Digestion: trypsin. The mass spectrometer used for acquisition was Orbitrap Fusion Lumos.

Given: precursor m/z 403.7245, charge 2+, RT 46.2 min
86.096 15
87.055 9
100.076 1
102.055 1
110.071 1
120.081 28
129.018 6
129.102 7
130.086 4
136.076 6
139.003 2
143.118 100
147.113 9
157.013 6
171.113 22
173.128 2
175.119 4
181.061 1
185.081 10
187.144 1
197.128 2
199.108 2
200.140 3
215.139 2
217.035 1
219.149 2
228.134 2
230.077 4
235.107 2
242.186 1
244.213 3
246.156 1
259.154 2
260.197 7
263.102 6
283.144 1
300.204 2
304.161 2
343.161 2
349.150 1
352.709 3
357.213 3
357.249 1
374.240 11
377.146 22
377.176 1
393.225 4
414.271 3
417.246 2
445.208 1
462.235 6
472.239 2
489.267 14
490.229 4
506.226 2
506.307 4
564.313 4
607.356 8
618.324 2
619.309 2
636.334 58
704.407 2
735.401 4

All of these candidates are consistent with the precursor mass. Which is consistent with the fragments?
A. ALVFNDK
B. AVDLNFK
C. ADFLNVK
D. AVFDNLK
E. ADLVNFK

It is D, AVFDNLK.

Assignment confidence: 99%
Peak labels: imm(L/I) (86.096) | imm(N) (87.055) | imm(F) (120.081) | y1-H2O (129.102) | y1-NH3 (130.086) | a2 (143.118) | y1 (147.113) | b2 (171.113) | internal-NL-CO (200.140) | internal-NL (228.134) | internal-DN (230.077) | internal-FD-CO (235.107) | y2-H2O (242.186) | y2 (260.197) | internal-FD (263.102) | internal-DNL (343.161) | y3-NH3 (357.213) | y3 (374.240) | internal-FDN (377.146) | y4-NH3 (472.239) | y4 (489.267) | internal-FDNL (490.229) | y5-H2O (618.324) | y5-NH3 (619.309) | y5 (636.334) | y6 (735.401)